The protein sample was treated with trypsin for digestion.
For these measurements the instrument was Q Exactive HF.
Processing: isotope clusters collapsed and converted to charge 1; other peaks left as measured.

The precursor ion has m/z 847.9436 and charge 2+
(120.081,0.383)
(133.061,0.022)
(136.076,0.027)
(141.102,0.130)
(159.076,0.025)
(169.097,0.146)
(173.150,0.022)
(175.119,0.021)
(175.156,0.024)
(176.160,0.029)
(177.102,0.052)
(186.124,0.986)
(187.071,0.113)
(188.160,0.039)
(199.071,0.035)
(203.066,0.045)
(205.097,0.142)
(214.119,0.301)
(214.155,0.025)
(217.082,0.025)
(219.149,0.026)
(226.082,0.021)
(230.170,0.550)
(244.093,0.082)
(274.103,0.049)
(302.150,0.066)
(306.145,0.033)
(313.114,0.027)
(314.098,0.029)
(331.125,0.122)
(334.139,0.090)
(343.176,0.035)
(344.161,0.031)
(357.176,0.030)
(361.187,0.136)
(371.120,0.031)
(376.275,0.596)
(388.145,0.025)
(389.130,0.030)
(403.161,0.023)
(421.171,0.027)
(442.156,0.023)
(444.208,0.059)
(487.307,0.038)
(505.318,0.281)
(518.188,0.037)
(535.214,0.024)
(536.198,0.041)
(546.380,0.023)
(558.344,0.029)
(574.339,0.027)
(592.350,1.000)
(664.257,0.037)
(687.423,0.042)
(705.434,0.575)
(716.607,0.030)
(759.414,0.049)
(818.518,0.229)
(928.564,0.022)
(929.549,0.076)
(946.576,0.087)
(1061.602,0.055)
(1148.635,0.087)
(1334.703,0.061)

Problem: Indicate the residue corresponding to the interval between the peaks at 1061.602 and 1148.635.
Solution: The residue mass of serine (S) is 87.032, which matches the gap of 87.033.

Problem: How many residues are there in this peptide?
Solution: Its length is 13 residues.

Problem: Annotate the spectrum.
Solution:
m/z 376.275: y(1)
m/z 505.318: y(2)
m/z 592.350: y(3)
m/z 705.434: y(4)
m/z 818.518: y(5)
m/z 946.576: y(6)
m/z 1061.602: y(7)
m/z 1148.635: y(8)
m/z 1334.703: y(10)
m/z 214.119: b(2)
m/z 361.187: b(3)
m/z 487.307: y(2)-H2O
m/z 574.339: y(3)-H2O
m/z 687.423: y(4)-H2O
m/z 928.564: y(6)-H2O
m/z 929.549: y(6)-NH3
m/z 343.176: b(3)-H2O
m/z 344.161: b(3)-NH3
m/z 186.124: a(2)
m/z 159.076: int(GE-CO)
m/z 177.102: int(FG-CO)
m/z 187.071: int(GE)
m/z 199.071: int(ES-H2O)
m/z 203.066: int(SD)
m/z 205.097: int(FG)
m/z 217.082: int(ES)
m/z 244.093: int(DQ)
m/z 274.103: int(GES)
m/z 313.114: int(SDQ-H2O)
m/z 331.125: int(SDQ)
m/z 334.139: int(FGE)
m/z 357.176: int(DQL)
m/z 389.130: int(GESD)
m/z 421.171: int(FGES)
m/z 444.208: int(SDQL)
m/z 120.081: imm(F)
m/z 230.170: intact tag

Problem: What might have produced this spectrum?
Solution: NVFGESDQLISEK[+229.1629] (prob. 99%)

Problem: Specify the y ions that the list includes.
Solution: y1, y2, y3, y4, y5, y6, y7, y8 and y10.

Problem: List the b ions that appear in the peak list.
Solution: b2 and b3.